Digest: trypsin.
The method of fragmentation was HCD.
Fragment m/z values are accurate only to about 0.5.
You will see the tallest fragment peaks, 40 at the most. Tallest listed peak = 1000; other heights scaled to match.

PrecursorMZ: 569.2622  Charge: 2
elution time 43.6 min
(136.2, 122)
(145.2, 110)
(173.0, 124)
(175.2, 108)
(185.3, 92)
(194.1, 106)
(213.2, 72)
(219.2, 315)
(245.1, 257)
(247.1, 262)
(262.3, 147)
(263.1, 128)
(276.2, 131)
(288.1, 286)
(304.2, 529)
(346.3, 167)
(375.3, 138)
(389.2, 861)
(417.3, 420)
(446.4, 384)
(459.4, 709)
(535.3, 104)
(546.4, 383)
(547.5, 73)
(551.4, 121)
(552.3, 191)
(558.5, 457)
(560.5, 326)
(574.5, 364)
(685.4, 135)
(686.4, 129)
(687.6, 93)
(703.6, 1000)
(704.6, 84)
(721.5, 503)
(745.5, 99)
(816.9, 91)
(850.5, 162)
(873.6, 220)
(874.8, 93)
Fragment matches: 175.2: y(1), 346.3: y(3), 459.4: y(4), 558.5: y(5), 721.5: y(6), 850.5: y(7), 173.0: b(2), 288.1: b(3), 417.3: b(4), 145.2: a(2), 389.2: a(4), 552.3: a(5), 560.5: precursor-H2O²⁺, 136.2: imm. Y
Proposed peptide: DGDEYVINGR
Estimated confidence: 99%
Modified residues: none
Chemical formula: C47H72N14O19
Precursor error: +0.0 ppm
Cleavages seen: 7 of 9
From protein: Acyl-CoA dehydrogenase, putative (DR_A0196, Q9RYW0)
Protein positions: 161-170
Observed mass: 1136.510 Da